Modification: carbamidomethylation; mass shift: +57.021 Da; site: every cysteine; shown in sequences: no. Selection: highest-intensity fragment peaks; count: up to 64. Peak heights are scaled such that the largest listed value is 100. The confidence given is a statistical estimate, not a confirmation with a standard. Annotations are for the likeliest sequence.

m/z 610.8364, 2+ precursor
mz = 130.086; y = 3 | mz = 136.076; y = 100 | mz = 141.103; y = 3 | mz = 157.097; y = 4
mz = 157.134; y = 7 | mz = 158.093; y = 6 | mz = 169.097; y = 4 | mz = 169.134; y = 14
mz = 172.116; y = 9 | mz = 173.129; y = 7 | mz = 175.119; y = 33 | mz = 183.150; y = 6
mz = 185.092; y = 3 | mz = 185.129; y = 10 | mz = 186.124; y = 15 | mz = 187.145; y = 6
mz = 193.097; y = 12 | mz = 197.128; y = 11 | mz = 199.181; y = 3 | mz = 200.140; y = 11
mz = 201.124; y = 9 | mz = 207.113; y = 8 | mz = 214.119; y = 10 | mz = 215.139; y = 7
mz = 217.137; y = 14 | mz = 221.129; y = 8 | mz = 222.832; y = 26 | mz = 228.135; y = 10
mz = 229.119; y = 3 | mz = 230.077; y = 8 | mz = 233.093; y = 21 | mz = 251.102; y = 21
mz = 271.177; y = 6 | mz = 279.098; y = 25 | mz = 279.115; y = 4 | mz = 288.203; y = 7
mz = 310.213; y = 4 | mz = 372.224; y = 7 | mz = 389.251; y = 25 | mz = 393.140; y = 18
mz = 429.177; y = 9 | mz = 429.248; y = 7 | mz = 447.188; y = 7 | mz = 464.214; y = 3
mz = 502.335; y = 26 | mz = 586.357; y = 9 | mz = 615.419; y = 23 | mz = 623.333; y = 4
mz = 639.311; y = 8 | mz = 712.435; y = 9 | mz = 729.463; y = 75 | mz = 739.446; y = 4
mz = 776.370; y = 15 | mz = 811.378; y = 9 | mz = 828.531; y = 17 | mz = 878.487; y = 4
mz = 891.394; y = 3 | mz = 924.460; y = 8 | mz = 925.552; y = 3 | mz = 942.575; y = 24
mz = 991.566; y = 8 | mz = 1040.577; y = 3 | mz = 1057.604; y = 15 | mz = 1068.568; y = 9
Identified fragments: 175.12 -> y1 +R, 288.20 -> y2 +I, 389.25 -> y3 +T, 502.34 -> y4 +I, 615.42 -> y5 +L, 729.46 -> y6 +N, 828.53 -> y7 +V, 942.58 -> y8 +N, 1057.60 -> y9 +D, 279.10 -> b2 +YD, 393.14 -> b3 +N, 158.09 -> y1-NH3, 271.18 -> y2-NH3, 372.22 -> y3-NH3, 712.44 -> y6-NH3, 925.55 -> y8-NH3, 1040.58 -> y9-NH3, 251.10 -> a2, 186.12 -> internal-NV-CO, 187.15 -> internal-IT-CO, 197.13 -> internal-IT-H2O, 200.14 -> internal-NL-CO, 214.12 -> internal-NV, 215.14 -> internal-IT, 228.14 -> internal-NL, 230.08 -> internal-DN, 136.08 -> imm. Y
Best hit: YDNVNLITIR, 99%
Modifications: none
Chemical formula: C54H89N15O17
Monoisotopic mass: 1219.6561 Da
Precursor error: +1.8 ppm
Intensity explained: 64%
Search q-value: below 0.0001
From protein: Isopropylmalate dehydrogenase-like domain-containing protein (KK1_013309, A0A151TIX6)
Position in protein: 133-142
Species: Cajanus cajan
Neutral mass: 1219.658 Da
Residues the ladder does not order: none

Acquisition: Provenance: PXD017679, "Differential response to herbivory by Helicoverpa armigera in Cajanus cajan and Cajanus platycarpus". This one is from Cajanus cajan. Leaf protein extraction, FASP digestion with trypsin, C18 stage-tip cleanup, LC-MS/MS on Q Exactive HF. Sample conditions: material: leaf. Proteolysis was carried out with trypsin. Tandem mass spectra were obtained on Q Exactive HF.